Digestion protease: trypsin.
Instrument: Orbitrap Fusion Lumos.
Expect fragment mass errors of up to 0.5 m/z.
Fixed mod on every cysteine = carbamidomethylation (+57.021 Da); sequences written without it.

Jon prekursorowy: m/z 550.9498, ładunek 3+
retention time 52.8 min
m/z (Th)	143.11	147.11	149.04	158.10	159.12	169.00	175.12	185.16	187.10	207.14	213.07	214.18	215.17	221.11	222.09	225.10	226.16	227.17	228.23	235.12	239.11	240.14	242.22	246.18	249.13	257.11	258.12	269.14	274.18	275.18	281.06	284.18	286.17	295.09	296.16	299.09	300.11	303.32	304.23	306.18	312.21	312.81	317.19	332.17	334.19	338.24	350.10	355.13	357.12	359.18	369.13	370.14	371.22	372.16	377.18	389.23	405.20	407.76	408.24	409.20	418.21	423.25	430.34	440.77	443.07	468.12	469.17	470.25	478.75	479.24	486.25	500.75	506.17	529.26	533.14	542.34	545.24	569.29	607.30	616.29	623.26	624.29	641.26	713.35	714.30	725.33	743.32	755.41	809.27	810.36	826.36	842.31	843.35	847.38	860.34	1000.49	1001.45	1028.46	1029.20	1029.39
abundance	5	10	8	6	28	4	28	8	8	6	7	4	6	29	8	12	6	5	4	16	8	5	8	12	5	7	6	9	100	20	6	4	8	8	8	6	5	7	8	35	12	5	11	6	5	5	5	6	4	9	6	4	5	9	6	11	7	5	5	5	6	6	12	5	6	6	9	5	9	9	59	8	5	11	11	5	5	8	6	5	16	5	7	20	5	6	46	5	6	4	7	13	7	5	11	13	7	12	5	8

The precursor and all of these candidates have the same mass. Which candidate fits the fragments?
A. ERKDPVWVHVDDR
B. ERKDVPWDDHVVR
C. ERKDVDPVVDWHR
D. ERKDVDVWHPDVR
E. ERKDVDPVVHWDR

Answer: D, ERKDVDVWHPDVR. b and y ions matched in the spectrum: 10 for A, 9 for B, 10 for C, 16 for D and 10 for E.

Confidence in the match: very high
What each peak is: 274.18 is y2; 486.25 is y4; 743.32 is b6; 159.12 is W immonium; 175.12 is y1; 623.26 is y5; 842.31 is b7; 1028.46 is b8; 312.21 is y5^2; 529.26 is b4; 389.23 is y3; 372.16 is b6^2 or y3-NH3; 469.17 is y4-NH3; 269.14 is b2-NH3; 286.17 is b2; 405.20 is y6^2; 257.11 is y2-NH3; 843.35 is b7 isotope; 158.10 is y1-NH3; 624.29 is y5 isotope; 371.22 is y3-H2O